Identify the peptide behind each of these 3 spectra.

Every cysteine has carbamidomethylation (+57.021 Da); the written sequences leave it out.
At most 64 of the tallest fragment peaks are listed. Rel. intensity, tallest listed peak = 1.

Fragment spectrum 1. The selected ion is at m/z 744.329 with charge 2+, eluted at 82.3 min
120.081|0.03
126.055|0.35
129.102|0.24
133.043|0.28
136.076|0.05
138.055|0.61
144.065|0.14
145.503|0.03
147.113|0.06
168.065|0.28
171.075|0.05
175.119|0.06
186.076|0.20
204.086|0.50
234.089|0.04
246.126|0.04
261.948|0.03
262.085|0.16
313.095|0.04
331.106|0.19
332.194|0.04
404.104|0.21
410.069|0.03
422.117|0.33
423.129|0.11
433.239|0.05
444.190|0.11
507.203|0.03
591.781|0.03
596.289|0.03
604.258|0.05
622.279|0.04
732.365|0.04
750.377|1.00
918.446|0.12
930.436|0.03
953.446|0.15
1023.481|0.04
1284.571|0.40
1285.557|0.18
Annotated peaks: 129.102 y1-H2O, 133.043 a1, 136.076 imm Y, 138.055 HexNAc fragment, 144.065 HexNAc fragment, 147.113 y1, 168.065 HexNAc-2H2O, 186.076 HexNAc-H2O, 204.086 HexNAc, 234.089 a2, 262.085 b2, 332.194 y3, 404.104 b3-H2O, 422.117 b3, 433.239 y4, 732.365 y7-H2O, 750.377 y7, 1023.481 y9, 1284.571 Y0
Candidates, best first:
  CTCIPGYTGQK plus O-linked sugar of composition HexNAc1 (+203.079 Da), site not determined, 0.90

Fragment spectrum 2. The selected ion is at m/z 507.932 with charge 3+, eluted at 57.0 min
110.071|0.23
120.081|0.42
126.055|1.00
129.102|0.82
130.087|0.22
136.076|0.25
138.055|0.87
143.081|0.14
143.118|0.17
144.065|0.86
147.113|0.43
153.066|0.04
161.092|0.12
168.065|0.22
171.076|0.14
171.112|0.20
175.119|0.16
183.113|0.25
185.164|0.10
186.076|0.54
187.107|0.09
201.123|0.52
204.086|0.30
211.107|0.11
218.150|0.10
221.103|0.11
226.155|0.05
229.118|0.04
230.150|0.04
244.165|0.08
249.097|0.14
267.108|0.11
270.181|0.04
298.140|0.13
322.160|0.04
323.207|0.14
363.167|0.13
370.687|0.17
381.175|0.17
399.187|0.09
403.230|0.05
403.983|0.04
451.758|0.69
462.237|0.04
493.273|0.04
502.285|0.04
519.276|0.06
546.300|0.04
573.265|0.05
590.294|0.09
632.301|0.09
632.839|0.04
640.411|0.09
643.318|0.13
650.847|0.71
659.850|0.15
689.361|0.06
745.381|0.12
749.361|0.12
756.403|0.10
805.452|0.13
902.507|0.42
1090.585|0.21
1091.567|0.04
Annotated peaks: 120.081 imm F, 129.102 y1-H2O, 130.087 y1-NH3, 138.055 HexNAc fragment, 144.065 HexNAc fragment, 147.113 y1, 168.065 HexNAc-2H2O, 183.113 y3(2+), 186.076 HexNAc-H2O, 187.107 VS internal, 201.123 a2, 204.086 HexNAc, 211.107 b2-H2O, 218.150 y2, 226.155 PK internal, 229.118 b2, 298.140 b3-H2O, 323.207 PPK internal, 363.167 SQF internal, 399.187 b4-H2O, 403.230 y7(2+), 451.758 y8(2+), 493.273 y4, 502.285 y9(2+), 659.850 Y0(2+), 805.452 y7, 902.507 y8, 1090.585 y10
Candidates, best first:
  EVSTPPKSQFAK with O-linked sugar of composition HexNAc1 (+203.079 Da); the site is not settled, 0.90

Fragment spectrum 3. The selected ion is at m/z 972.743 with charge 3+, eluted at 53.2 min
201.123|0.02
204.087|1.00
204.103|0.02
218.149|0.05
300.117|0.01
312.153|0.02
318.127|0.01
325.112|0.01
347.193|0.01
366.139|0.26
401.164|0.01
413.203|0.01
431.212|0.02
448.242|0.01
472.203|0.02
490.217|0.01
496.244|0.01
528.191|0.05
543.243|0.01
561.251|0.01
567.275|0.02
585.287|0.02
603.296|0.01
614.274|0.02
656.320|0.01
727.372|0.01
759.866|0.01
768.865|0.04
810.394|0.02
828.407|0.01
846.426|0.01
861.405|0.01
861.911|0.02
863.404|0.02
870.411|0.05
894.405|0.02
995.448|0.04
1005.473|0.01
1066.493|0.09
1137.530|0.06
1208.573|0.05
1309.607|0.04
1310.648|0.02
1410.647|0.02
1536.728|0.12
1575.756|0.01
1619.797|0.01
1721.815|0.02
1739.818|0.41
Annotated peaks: 201.123 b2, 204.087 HexNAc, 218.149 y2, 300.117 SET-H2O internal, 312.153 b3-H2O, 318.127 SET internal, 347.193 y3, 366.139 HexHexNAc, 413.203 b4-H2O, 431.212 b4, 448.242 y4, 528.191 Hex2HexNAc, 585.287 b6-H2O, 603.296 b6, 656.320 b7-H2O, 727.372 b8-H2O, 768.865 Y0(2+), 828.407 b9-H2O, 846.426 b9, 863.404 y8, 870.411 Y1(2+), 1005.473 y10, 1536.728 Y0, 1739.818 Y1
Candidates, best first:
  ISETTAAATN[Glycan:HexNAc2Hex6]ETEAK picked at isotope +1, 0.90
PTMs: an N-glycan of composition HexNAc2Hex6 on N10
Calculated monoisotopic mass: 2914.2072 Da
Source protein: Retinol dehydrogenase 14 (TRIADDRAFT_57289, B3RZ12)

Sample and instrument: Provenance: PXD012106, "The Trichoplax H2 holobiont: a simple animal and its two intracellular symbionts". Organism of origin: Trichoplax sp. H2. The sample: material: whole animals. The protease here was trypsin. The peptide ions were fragmented by HCD; the mass spectrometer was Q Exactive.